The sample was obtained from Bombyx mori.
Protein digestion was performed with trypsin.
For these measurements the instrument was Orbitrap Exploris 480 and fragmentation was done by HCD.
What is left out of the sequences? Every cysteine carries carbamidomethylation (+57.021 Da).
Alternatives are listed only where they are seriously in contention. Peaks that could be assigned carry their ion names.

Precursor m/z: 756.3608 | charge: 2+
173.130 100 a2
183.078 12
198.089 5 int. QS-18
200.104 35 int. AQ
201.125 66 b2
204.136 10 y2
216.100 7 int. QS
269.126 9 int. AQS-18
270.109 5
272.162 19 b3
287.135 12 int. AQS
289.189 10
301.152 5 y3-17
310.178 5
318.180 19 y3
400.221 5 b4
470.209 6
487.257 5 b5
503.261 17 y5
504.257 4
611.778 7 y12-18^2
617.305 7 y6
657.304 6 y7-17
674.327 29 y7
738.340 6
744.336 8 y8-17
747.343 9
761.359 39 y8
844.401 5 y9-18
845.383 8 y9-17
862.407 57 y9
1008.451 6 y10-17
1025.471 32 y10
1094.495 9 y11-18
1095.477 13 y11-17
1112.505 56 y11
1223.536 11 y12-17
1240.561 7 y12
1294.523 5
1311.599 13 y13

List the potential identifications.
SIAQSYTSGNGQNGK (99%)